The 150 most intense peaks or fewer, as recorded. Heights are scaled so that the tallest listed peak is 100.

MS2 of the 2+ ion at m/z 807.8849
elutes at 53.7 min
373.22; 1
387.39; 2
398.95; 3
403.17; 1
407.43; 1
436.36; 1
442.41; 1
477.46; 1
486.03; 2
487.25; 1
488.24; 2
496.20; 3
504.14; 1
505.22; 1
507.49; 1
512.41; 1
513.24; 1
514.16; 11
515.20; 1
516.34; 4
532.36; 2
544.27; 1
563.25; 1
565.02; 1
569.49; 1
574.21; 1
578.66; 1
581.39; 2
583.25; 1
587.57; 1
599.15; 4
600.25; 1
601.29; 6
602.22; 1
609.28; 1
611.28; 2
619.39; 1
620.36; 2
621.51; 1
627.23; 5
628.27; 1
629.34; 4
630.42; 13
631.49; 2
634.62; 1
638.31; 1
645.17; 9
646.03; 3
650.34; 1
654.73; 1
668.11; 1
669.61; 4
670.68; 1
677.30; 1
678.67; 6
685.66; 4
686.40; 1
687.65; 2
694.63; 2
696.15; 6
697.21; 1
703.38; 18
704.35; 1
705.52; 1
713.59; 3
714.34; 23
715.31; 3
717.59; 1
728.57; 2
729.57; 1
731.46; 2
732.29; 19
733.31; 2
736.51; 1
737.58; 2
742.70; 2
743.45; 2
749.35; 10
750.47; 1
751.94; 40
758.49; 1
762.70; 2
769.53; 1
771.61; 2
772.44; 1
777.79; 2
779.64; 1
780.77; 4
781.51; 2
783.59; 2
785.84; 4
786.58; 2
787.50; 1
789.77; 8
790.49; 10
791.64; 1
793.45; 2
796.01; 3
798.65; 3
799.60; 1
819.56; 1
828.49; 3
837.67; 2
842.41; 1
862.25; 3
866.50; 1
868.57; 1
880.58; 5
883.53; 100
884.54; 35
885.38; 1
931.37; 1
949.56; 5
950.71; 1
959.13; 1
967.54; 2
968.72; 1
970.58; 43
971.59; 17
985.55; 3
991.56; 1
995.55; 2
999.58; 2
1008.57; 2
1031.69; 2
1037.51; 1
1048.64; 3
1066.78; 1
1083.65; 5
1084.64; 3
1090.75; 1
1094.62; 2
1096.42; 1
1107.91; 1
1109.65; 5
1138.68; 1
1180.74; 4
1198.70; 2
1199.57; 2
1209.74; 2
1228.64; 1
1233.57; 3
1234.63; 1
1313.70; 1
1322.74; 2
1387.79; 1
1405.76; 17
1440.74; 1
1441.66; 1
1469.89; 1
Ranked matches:
1) EN[Deamidated]GDDLSPGVNELVR [90%]
Modifications: deamidation on N2; Bond coverage: 7 of 14; Order not shown by the fragments: E1-D4, G9-V10, E12-R15
Explained peaks: 514.16: b5-H2O; 516.34: y4; 627.23: b6-H2O; 630.42: y5; 631.49: y5 M+1; 645.17: b6; 646.03: b6 M+1; 714.34: b7-H2O; 732.29: b7; 733.31: b7 M+1; 786.58: y7; 787.50: y7 M+1; 883.53: y8; 884.54: y8 M+1; 967.54: b10-H2O; 968.72: b10-H2O M+1; 970.58: y9; 971.59: y9 M+1; 985.55: b10; 1083.65: y10; 1084.64: y10 M+1; 1180.74: y11-H2O; 1198.70: y11; 1199.57: y11 M+1

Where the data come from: The analysed material came from Clostridioides difficile 050-P50-2011. Sample conditions: material: cells (cytoplasmic proteome); genotype: wild type; treatment: low iron; dose: 0.2 µM iron; time: exponential growth phase; medium: Clostridium difficile minimal medium (CDMM). The proteins had been digested by trypsin. Instrument: LTQ Orbitrap Elite; fragmentation: CID. Fragment tolerance: 0.5 m/z.